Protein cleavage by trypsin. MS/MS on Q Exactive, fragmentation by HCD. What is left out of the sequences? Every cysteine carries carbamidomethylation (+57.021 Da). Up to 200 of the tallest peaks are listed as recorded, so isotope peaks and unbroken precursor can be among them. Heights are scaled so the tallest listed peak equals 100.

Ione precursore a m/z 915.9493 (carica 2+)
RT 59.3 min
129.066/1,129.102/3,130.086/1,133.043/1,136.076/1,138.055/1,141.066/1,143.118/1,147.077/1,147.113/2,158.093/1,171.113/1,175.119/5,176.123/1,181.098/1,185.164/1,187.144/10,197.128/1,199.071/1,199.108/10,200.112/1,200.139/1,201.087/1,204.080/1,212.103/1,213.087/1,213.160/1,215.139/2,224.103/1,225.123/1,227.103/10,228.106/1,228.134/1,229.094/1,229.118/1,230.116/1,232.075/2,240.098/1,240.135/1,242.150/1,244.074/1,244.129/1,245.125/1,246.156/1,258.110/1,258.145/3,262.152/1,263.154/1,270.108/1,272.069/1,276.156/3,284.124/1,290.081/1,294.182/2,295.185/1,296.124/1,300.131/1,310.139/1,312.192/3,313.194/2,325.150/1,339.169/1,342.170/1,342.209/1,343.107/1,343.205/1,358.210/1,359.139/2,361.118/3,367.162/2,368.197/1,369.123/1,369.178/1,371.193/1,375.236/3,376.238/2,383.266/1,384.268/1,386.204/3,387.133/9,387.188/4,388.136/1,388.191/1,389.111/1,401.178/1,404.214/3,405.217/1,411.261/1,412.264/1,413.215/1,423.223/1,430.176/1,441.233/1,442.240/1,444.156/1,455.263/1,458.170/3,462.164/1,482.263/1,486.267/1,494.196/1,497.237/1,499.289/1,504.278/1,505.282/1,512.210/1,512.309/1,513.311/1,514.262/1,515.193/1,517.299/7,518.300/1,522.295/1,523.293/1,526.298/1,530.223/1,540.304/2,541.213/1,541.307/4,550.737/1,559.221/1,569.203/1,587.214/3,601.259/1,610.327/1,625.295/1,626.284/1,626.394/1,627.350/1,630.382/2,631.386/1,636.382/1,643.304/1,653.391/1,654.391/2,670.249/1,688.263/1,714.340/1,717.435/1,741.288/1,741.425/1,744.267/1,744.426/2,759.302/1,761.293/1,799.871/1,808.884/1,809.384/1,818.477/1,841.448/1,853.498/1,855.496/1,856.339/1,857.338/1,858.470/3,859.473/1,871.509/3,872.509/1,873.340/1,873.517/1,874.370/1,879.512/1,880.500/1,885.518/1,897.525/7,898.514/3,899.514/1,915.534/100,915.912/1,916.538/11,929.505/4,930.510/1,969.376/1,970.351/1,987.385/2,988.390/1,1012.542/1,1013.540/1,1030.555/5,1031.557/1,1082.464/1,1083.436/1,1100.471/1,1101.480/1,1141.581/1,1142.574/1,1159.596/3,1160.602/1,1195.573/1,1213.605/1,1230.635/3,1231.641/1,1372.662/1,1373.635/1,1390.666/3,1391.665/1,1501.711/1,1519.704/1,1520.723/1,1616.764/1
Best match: TLPECAETANNILQEK (firm)
Mods: only the fixed ones; Molecular formula: C76H127N21O29S; Calculated monoisotopic mass: 1829.8829 Da; Intensity explained: 32%; Backbone bonds with an ion: 14 of 15
Identified fragments: 187.144 a2; 387.133 internal PEC; 517.299 y4; 1030.555 y9; 387.188 y3-NH3; 929.505 y8; 404.214 y3; 386.204 y3-H2O; 312.192 b3; 587.214 internal PECAE; 1159.596 y10; 1390.666 y12; 258.145 y2-H2O; 276.156 y2; 361.118 internal ECA; 858.470 y7; 458.170 internal PECA; 1230.635 y11; 129.102 y1-H2O; 215.139 b2; 147.113 y1; 294.182 b3-H2O; 744.426 y6; 313.194 b3 M+1; 630.382 y5; 133.043 Imm-C(cam); 130.086 y1-NH3; 808.884 y14^2; 1391.665 y12 M+1; 1616.764 y14; 343.107 internal ECA-H2O; 1519.704 y13; 1160.602 y10 M+1; 1231.641 y11 M+1; 930.510 y8 M+1; 1141.581 y10-H2O; 1031.557 y9 M+1; 1373.635 y12-NH3; 388.136 internal PEC M+1; 688.263 internal PECAET; 401.178 internal TANN; 1213.605 y11-NH3; 518.300 y4 M+1; 841.448 y7-NH3; 371.193 internal LQE; 859.473 y7 M+1; 1142.574 y10-H2O M+1; 799.871 y14-H2O^2; 413.215 internal ANNI; 300.131 internal ANN; 462.164 internal CAET; 441.233 b4; 369.123 internal PEC-H2O; 423.223 b4-H2O; 1012.542 y9-H2O; 809.384 y14^2 M+1; 388.191 y3-NH3 M+1; 455.263 internal NNIL; 405.217 y3 M+1; 197.128 b2-H2O; 631.386 y5 M+1; 499.289 y4-H2O; 1372.662 y12-H2O